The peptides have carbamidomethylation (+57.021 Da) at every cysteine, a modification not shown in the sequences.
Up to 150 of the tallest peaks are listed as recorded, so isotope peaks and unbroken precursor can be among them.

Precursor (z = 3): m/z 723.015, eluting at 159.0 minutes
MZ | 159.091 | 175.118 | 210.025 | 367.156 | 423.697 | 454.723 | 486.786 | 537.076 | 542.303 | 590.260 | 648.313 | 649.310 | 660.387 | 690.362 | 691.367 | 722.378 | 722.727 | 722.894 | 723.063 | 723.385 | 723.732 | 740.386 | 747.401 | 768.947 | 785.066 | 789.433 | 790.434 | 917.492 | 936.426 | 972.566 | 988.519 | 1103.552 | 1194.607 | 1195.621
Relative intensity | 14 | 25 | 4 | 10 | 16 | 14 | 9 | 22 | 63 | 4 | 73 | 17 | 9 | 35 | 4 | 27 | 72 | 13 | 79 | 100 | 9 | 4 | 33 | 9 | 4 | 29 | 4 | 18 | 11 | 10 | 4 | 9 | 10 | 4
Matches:
1. AAGQHLDGWQDAQVCLLER, highly likely, 90%
Chemical formula: C92H143N29O30S
Theoretical neutral mass: 2166.0276 Da
Explained intensity: 20%
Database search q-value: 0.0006
Organism: Pseudomonas putida
Neutral mass: 2166.023 Da
Labelled peaks:
ion	m/z
y1	175.118
y5	690.362
y6	789.433
y7	917.492
y8	988.519
y9	1103.552
b9	936.426
b11^2	590.260
W immonium	159.091
y5 isotope	691.367
y6 isotope	790.434

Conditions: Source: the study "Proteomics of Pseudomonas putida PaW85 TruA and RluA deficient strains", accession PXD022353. Taxon: Pseudomonas putida KT2440. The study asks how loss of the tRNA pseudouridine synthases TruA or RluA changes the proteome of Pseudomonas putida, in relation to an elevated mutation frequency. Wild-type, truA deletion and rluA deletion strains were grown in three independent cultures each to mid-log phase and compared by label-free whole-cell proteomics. Sample details: strain: PaW85 (KT2440 isogenic); material: whole cells; genotype: truA deletion; medium: M9 glucose + casamino acids; time: mid-log phase. Proteins were subjected to digestion with trypsin. What were the spectra measured on? LTQ Orbitrap XL.